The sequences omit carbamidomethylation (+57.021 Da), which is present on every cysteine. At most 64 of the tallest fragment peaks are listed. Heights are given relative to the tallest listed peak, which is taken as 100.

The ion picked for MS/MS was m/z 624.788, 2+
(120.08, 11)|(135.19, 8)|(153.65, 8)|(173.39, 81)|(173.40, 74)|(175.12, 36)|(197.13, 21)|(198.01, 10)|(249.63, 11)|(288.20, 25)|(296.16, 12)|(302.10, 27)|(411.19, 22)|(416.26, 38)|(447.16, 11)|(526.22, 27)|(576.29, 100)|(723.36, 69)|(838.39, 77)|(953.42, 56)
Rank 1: (-17.03)-QLADDFCQIR 0.99
Modifications: cyclisation to pyroglutamate on the N-terminus; Share of listed intensity explained: 72%; Bonds covered: 7 of 9; Protein: Anthranilate synthase component 1 (trpE, A0A0D8FUL2); Residues: 191-200; Organism: Ferrimicrobium acidiphilum
Peak assignments: 120.08 immonium F, 175.12 y1, 197.13 a2, 288.20 y2, 296.16 b3, 302.10 internal-ADD, 411.19 b4, 416.26 y3, 526.22 b5, 576.29 y4, 723.36 y5, 838.39 y6, 953.42 y7

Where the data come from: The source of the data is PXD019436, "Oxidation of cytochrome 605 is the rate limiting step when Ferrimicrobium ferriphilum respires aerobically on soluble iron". The sample was taken from Ferrimicrobium acidiphilum DSM 19497. Experimental condition: run type: fraction series; strain: DSM 19497; material: cells; fraction: basic reverse phase fraction 06. Enzyme used for proteolysis: trypsin. These are HCD spectra acquired on Orbitrap Fusion.